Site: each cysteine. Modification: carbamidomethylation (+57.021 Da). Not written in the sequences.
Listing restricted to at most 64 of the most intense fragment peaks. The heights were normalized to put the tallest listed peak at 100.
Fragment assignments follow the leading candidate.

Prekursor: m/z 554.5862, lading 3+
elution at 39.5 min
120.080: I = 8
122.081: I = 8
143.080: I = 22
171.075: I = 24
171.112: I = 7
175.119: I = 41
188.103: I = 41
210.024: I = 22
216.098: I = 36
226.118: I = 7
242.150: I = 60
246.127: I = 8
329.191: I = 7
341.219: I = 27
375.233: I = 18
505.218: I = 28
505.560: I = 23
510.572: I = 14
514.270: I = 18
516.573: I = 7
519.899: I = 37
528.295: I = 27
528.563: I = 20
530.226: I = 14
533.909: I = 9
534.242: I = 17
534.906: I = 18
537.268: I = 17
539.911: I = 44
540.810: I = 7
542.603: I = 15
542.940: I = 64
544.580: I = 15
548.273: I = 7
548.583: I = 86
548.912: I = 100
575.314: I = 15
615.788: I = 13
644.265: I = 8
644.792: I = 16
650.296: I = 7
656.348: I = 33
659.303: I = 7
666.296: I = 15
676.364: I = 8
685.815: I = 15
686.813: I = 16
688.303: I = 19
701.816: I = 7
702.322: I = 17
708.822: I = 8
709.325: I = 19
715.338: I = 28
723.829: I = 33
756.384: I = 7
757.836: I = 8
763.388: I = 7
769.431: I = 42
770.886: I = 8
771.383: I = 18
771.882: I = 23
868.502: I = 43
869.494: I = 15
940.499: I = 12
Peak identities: no ion series assigned
Best hit: not identified
Precursor neutral mass: 1660.737 Da

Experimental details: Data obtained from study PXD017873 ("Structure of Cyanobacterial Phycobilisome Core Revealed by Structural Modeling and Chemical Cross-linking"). The sample is from Synechocystis sp. PCC 6803 substr. GT-S. Experimental condition: treatment: BS3 chemical cross-linking. Digestion protease: trypsin. MS instrument: Q Exactive HF.